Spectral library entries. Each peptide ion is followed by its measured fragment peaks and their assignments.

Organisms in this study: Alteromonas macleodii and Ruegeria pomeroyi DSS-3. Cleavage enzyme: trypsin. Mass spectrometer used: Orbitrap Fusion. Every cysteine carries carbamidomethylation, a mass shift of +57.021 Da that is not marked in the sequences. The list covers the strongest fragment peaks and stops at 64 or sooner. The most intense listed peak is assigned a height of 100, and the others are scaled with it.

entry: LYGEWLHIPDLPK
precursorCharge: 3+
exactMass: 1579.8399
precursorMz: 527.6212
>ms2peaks
159.077:3% [internal-GE-CO]
159.091:47% [imm(W)]
183.149:2% [internal-IP-CO]
187.071:5% [internal-GE]
187.087:5%
209.128:3%
211.144:3% [internal-IP]
213.087:11% [internal-PD]
221.092:8% [internal-YG]
223.155:13% [internal-LH-CO]
226.155:22% [y2-H2O]
227.138:2% [y2-NH3]
244.165:100% [y2]
249.159:74% [a2]
251.150:26% [internal-LH]
272.176:5%
277.154:8% [b2]
316.129:3% [internal-EW]
326.171:13% [internal-IPD]
350.134:11% [internal-YGE]
355.139:3% [internal-GEW-H2O]
357.249:27% [y3]
364.234:7% [internal-LHI]
373.150:23% [internal-GEW]
410.240:12% [y7 2+]
411.258:3%
418.197:3%
437.229:9% [internal-WLH]
439.256:4% [internal-IPDL]
458.239:2%
463.228:8% [internal-HIPD]
466.781:4% [y8 2+]
472.277:3% [y4]
486.234:5% [internal-GEWL]
508.218:3%
536.214:4% [internal-YGEW]
550.314:5% [internal-WLHI]
551.317:6% [y5-H2O]
559.821:6% [y9 2+]
569.329:73% [y5]
576.314:11%
578.266:3%
595.298:10%
621.301:2% [a5]
623.293:22%
649.298:4% [b5]
652.853:15% [y11 2+]
682.412:20% [y6]
689.398:3%
708.383:7%
734.385:8% [y12 2+]
736.376:29%
758.360:4%
762.390:3%
786.355:14%
819.471:27% [y7]
871.446:5% [a7]
899.440:17% [b7]
932.557:9% [y8]
948.456:10%
1061.539:7%
1111.519:6%
1118.633:3% [y9]
1224.605:4% [b10]
$$$$
Conf.: 0.99

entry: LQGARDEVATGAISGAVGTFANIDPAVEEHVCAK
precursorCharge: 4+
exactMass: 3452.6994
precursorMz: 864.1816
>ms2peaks
157.133:4%
175.118:3%
185.128:2%
199.107:2%
227.102:4%
230.113:2% [internal-ATG]
242.150:2% [b2]
288.133:2%
324.154:3%
374.171:3%
378.180:3% [y3]
471.222:2%
477.250:2% [y4]
540.775:3% [b11-H2O 2+]
549.781:3% [b11 2+]
570.276:3% [y10 2+]
571.299:2%
576.293:3% [b12-H2O 2+]
584.310:3%
585.298:5% [b12 2+]
592.827:16%
602.280:4%
614.307:2% [y5]
698.863:3%
699.332:13%
701.328:2%
743.350:2% [y6]
762.380:2% [y22 3+]
770.397:6%
802.752:56%
803.085:100%
845.452:2%
854.459:32%
869.443:3% [b8]
872.392:3% [y7]
911.973:4%
912.476:5%
929.445:2% [y17 2+]
940.478:3% [b9]
968.511:2%
971.463:2% [y8]
1010.515:2%
1011.512:2%
1039.542:2%
1040.558:2%
1041.533:3% [b10]
1042.544:5%
1043.520:3%
1098.550:2% [b11]
1107.073:3%
1139.550:16% [y10]
1155.098:4%
1155.598:7%
1169.589:9% [b12]
1184.650:2%
1203.625:2%
1222.601:4%
1240.628:4%
1254.572:8% [y11]
1282.668:2% [b13]
1367.661:2% [y12]
1369.664:2%
1481.703:3% [y13]
1552.752:3% [y14]
$$$$
Conf.: 0.99

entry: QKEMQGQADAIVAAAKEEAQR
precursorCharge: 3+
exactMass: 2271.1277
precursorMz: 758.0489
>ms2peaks
159.077:12% [internal-AD-CO]
169.097:30%
171.113:12% [internal-VA]
175.119:27% [y1]
185.164:11% [internal-IV-CO]
186.087:10% [internal-QG]
187.071:10% [internal-AD]
201.086:10% [internal-EA]
213.159:10% [internal-IV]
222.123:12%
239.150:44% [b2-H2O]
240.133:41% [b2-NH3]
258.108:13% [internal-ADA]
284.123:32%
351.166:19%
355.162:12%
369.176:25% [b3-NH3]
374.212:17% [y3]
380.700:12% [y6 2+]
386.204:21% [b3]
416.218:11% [y7 2+]
451.737:13% [y8 2+]
471.327:21%
487.258:23% [y9 2+]
499.722:12% [b9-H2O 2+]
500.216:22% [b4-NH3]
503.260:24% [y4]
535.737:11% [b10-NH3 2+]
536.794:17% [y10 2+]
544.243:12% [b10 2+]
597.843:28%
628.272:10% [b5-NH3]
632.298:46% [y5]
686.370:10% [y13 2+]
721.883:13% [y14 2+]
739.404:17%
746.707:12%
748.884:21%
752.046:42% [p-H2O 3+]
752.376:84% [p-NH3 3+]
760.393:51% [y6]
774.922:23%
814.424:40% [y16 2+]
831.431:60% [y7]
869.939:17% [y17-NH3 2+]
878.449:13% [y17 2+]
902.469:63% [y8]
943.972:16% [y18 2+]
973.504:100% [y9]
992.547:18%
993.562:10%
999.435:11%
1008.496:15% [y19 2+]
1070.454:19% [b10-NH3]
1072.574:78% [y10]
1087.486:13% [b10]
1128.601:10%
1132.564:10%
1183.537:16% [b11-NH3]
1185.654:21% [y11]
1256.698:13% [y12]
1371.731:13% [y13]
1442.759:10% [y14]
1496.755:18%
$$$$
Conf.: 0.99

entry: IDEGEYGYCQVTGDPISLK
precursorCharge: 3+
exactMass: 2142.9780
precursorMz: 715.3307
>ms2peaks
159.091:7%
173.128:8%
175.119:21%
178.064:15%
183.113:12%
183.149:13%
185.165:99%
186.087:9%
187.071:14%
193.097:7%
199.180:11%
201.123:27% [a2]
211.144:9%
213.159:97%
221.092:7%
227.175:8%
229.118:34% [b2]
245.076:13%
260.196:9% [y2]
262.150:15%
274.100:12% [internal-TGD]
289.096:28%
298.102:10%
298.177:12% [internal-PIS]
301.114:8%
302.097:12% [internal-DEG]
342.201:14%
347.228:38% [y3]
350.134:7% [internal-GEY]
375.234:11%
381.120:9% [internal-GYC]
411.260:7% [internal-PISL]
414.198:7%
430.269:7%
431.141:16% [internal-DEGE]
441.270:9%
476.285:16%
544.219:8% [b5]
557.365:100% [y5]
571.274:7%
577.331:31%
600.801:9% [y11-NH3 2+]
646.352:8%
662.274:10%
666.349:7%
685.393:7%
690.414:32%
728.401:12%
729.412:45% [y7]
764.308:15% [b7]
805.441:37%
830.461:87% [y8]
832.479:9%
927.374:9% [b8]
929.530:27% [y9]
933.491:12%
990.521:65%
1040.564:9% [y10-NH3]
1057.584:8% [y10]
1060.486:12%
1088.533:7%
1105.547:92%
1201.602:9%
1218.634:68%
$$$$
Conf.: 0.99